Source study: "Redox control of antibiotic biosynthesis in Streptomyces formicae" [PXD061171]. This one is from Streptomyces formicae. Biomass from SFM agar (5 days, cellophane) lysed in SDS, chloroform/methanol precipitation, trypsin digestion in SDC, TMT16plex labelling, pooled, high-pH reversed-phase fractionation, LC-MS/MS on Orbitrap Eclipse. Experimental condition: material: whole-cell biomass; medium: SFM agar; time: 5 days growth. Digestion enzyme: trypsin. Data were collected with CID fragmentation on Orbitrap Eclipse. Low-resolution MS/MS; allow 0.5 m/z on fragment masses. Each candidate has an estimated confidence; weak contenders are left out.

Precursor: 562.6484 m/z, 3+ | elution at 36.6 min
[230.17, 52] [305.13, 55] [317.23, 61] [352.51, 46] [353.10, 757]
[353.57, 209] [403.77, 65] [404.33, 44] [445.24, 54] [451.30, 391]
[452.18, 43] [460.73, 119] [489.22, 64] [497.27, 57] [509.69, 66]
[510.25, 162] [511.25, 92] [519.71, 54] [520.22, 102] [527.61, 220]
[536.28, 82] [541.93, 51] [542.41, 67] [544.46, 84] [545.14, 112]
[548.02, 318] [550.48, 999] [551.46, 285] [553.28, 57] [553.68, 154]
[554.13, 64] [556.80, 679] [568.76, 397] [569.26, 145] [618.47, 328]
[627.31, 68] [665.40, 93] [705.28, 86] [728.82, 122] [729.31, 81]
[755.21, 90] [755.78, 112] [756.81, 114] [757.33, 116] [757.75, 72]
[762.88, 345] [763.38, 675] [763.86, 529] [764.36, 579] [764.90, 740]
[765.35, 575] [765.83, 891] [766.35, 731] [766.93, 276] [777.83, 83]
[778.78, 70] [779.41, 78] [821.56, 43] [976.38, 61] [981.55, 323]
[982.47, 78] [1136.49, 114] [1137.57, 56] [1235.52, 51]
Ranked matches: {"[+304.2071]-REDTNTDVK[+304.2071]": "99%"}
Modified residues: a TMTpro tag on the N-terminus and a TMTpro tag on K9
Formula: C58[13C]14H122N16[15N]4O25
Monoisotopic mass: 1684.9241 Da
Mass error: -0.4 ppm
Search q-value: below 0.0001
Protein's organism: Streptomyces formicae
Neutral mass: 1684.923 Da
Stretches of unproven order: R1-D3
Fragment matches: 550.48 [y(2)]; 353.10 [b(3)++]; 766.35 [y(4)]; 556.80 [precursor-H2O+++]; 568.76 [b(7)++]; 451.30 [y(1)]; 618.47 [b(8)++]; 981.55 [y(6)]; 551.46 [y(2) iso1]; 460.73 [b(5)++]; 1136.49 [b(7)]; 665.40 [y(3)]; 705.28 [b(3)]; 982.47 [y(6) iso1]; 403.77 [b(4)++]; 1137.57 [b(7) iso1]; 1235.52 [b(8)]; 452.18 [y(1) iso1]